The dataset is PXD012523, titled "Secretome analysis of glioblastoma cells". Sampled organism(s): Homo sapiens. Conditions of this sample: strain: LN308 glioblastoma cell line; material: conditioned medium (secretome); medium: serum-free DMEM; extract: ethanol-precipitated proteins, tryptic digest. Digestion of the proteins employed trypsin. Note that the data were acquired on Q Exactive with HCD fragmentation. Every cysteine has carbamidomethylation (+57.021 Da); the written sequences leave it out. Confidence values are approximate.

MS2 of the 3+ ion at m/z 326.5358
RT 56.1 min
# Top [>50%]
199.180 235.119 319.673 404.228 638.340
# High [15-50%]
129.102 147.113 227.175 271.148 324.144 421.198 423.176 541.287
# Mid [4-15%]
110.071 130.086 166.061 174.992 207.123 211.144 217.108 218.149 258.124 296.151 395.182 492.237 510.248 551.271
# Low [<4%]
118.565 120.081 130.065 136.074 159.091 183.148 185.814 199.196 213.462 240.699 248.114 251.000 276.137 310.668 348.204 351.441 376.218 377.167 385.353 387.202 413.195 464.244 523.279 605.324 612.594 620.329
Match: LLLPHWAK - near certain
Modified residues: none
Formula: C49H76N12O9
Calculated mass: 976.5858 Da
Backbone bonds with an ion: 6 of 7
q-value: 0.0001
Order not shown by the fragments: none
Fragment matches: imm. H (110.071), y1-H2O (129.102), y1-NH3 (130.086), y1 (147.113), imm. W (159.091), LP-CO internal (183.148), a2 (199.180), PH-CO internal (207.123), LP internal (211.144), y2 (218.149), b2 (227.175), PH internal (235.119), WA internal (258.124), y4 2+ (271.148), HW-CO internal (296.151), y5 2+ (319.673), HW internal (324.144), LPH internal (348.204), y6 2+ (376.218), y3-NH3 (387.202), HWA internal (395.182), y3 (404.228), PHW internal (421.198), PHWA internal (492.237), y4-H2O (523.279), y4 (541.287), y5 (638.340)